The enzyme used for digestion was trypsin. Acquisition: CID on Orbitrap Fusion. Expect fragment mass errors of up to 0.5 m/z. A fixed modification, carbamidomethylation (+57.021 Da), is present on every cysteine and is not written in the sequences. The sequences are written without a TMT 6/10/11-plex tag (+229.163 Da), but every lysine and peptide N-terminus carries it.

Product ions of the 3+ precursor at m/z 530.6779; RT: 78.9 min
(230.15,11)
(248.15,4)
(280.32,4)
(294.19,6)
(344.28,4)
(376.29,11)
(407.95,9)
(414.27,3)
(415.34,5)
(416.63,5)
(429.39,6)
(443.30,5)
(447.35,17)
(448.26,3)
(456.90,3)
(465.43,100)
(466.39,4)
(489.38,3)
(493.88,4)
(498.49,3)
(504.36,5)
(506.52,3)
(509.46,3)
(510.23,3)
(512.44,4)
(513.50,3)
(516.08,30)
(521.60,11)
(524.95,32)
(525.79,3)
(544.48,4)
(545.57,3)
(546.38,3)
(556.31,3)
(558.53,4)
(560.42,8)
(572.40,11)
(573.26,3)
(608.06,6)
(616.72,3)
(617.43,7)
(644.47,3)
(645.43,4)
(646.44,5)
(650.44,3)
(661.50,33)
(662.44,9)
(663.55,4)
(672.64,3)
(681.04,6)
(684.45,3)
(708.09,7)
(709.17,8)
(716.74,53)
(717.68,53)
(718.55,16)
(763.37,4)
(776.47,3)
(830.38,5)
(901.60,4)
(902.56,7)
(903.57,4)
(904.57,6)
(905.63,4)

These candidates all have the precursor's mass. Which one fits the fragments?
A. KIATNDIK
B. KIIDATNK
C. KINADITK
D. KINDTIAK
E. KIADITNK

D (KINDTIAK).

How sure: very strong, 99%
Annotated peaks:
376.29 → y1
407.95 → b3++
447.35 → y2
448.26 → y2 isotope
465.43 → b4++
516.08 → b5++
524.95 → parent-H2O+++
560.42 → y3
572.40 → b6++
661.50 → y4
662.44 → y4 isotope
672.64 → a2
776.47 → y5